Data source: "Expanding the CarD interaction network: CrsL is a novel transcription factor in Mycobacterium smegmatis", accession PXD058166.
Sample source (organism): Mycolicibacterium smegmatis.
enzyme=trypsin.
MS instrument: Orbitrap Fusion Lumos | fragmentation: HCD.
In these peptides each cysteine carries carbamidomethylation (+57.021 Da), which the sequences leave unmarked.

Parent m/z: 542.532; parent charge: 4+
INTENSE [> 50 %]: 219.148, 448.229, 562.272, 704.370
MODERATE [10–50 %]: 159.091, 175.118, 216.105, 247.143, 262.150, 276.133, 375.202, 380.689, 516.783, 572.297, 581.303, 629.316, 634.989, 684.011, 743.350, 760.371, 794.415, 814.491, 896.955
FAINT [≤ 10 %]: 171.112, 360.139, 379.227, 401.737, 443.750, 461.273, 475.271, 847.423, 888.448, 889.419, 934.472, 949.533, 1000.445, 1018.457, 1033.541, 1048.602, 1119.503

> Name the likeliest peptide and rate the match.
  VFQVLRAPHTEEPTNWSR (very strong)

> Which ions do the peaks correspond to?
[(175.118, "y1"), (262.150, "y2"), (448.229, "y3"), (562.272, "y4"), (760.371, "y6"), (380.689, "y6++"), (889.419, "y7"), (1018.457, "y8"), (1119.503, "y9"), (847.423, "y14++"), (896.955, "y15++"), (247.143, "b2"), (375.202, "b3"), (814.491, "b7"), (1048.602, "b9"), (704.370, "b12++"), (216.105, "y3-NH3++"), (743.350, "y6-NH3"), (1000.445, "y8-H2O"), (888.448, "y15-NH3++"), (794.415, "b14-H2O++"), (219.148, "a2"), (276.133, "internal FQ"), (360.139, "internal TEE"), (159.091, "imm(W)")]

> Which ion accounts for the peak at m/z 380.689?
m/z 380.689 is identified as y6++, representing the last 6 residues (PTNWSR), charge 2+.

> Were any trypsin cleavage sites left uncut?
1: after R6.

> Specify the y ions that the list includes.
y1, y2, y3, y4, y6, y7, y8, y9, y14 and y15.

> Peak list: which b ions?
b2, b3, b7, b9 and b12.